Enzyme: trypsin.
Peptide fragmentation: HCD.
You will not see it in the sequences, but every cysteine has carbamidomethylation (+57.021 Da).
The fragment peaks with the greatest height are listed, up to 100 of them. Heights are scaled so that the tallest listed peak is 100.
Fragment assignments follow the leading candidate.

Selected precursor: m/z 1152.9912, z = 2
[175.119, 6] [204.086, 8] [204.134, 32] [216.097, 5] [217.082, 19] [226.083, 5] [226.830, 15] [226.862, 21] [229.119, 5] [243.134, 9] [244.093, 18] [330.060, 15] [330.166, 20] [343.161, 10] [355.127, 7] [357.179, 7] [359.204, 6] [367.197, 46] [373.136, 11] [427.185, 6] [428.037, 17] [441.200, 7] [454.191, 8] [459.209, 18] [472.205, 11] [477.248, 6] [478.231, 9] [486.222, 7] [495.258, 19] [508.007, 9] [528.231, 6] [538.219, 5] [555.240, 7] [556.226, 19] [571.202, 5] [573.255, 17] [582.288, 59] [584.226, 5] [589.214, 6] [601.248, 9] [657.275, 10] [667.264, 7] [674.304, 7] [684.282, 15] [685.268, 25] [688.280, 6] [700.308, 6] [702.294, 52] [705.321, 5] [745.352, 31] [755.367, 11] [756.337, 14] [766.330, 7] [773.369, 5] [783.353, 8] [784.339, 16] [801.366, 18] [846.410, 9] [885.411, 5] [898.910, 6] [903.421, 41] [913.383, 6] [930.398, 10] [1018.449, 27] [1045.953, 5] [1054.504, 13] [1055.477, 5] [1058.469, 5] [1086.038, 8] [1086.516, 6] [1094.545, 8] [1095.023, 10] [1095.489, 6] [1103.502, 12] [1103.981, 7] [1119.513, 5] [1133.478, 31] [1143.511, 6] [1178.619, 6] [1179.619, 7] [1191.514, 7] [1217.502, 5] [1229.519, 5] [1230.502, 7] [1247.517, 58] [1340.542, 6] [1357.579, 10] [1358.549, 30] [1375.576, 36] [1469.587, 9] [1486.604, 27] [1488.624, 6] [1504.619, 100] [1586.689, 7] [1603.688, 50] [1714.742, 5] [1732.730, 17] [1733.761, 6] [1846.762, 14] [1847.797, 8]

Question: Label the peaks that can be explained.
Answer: y2+ (204.134), y3+ (367.197), y4+ (495.258), y5+ (582.288), y6+ (745.352), y8+ (903.421), y9+ (1018.449), y10+ (1133.478), y11+ (1247.517), y12+ (1375.576), y13+ (1504.619), y14+ (1603.688), y15+ (1732.730), y16+ (1846.762), b2+ (217.082), b3+ (330.166), b4+ (459.209), b5+ (573.255), b6+ (702.294), b7+ (801.366), b8+ (930.398), b9+ (1058.469), y4-H2O+ (477.248), y4-NH3+ (478.231), y8-H2O+ (885.411), y11-NH3+ (1230.502), y12-NH3+ (1358.549), y13-H2O+ (1486.604), b4-H2O+ (441.200), b5-H2O+ (555.240), b5-NH3+ (556.226), b6-H2O+ (684.282), b6-NH3+ (685.268), b7-H2O+ (783.353), b7-NH3+ (784.339), b8-NH3+ (913.383), a6+ (674.304), a7+ (773.369), internal SQ (216.097), internal EN-H2O (226.083), internal DI (229.119), internal IE (243.134), internal EN (244.093), internal NEV (343.161), internal ENE-H2O (355.127), internal IEN (357.179), internal ENE (373.136), internal DIEN (472.205), internal IENE (486.222)

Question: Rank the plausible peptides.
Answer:
- TDIENEVEQNDDGTYSQYGK, probability 99%